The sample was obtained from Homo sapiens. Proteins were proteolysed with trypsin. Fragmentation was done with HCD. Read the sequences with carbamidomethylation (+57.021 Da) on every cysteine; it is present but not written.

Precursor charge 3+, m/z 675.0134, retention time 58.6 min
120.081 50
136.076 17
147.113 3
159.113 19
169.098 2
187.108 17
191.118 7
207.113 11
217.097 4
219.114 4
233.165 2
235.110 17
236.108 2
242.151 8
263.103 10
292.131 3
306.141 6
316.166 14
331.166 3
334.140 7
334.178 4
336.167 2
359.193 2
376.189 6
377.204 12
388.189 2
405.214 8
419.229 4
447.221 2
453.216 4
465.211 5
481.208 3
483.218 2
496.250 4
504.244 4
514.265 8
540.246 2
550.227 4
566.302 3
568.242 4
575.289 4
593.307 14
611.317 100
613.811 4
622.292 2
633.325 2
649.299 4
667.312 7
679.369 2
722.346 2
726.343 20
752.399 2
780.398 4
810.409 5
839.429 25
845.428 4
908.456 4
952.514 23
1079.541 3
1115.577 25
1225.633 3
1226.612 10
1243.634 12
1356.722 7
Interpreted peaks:
147.113: y1
377.204: y3
514.265: y4
611.317: y5
726.343: y6
839.429: y7
952.514: y8
1115.577: y9
1243.634: y10
1356.722: y11
752.399: y12^2
845.428: y14^2
187.108: b2
334.178: b3
405.214: b4
667.312: b6
780.398: b7
908.456: b8
359.193: y3-H2O
496.250: y4-H2O
593.307: y5-H2O
1225.633: y10-H2O
1226.612: y10-NH3
613.811: y10-NH3^2
169.098: b2-H2O
316.166: b3-H2O
649.299: b6-H2O
159.113: a2
191.118: internal FA-CO
207.113: internal SF-CO
217.097: internal SF-H2O
219.114: internal FA
235.110: internal SF
242.151: internal IQ
263.103: internal N[+0.9840]F
292.131: internal QY
334.140: internal FAN[+0.9840]
336.167: internal PHT
376.189: internal N[+0.9840]FI
465.211: internal PHTE
481.208: internal FAN[+0.9840]F
504.244: internal N[+0.9840]FIQ
120.081: immonium F
136.076: immonium Y
Leading candidate: VSFAN[+0.9840]FIQYLLDPHTEK, probability 0.99
PTMs: deamidation on N5
Chemical formula: C95H139N21O28
Theoretical neutral mass: 2022.0098 Da
Explained intensity: 89%
Protein: Carbohydrate sulfotransferase 12 (CHST12, Q9NRB3)
Location: 298-314
Protein's organism: Homo sapiens
Measured neutral mass: 2022.018 Da
Order not fixed by the main ion series: V1-S2, T15-E16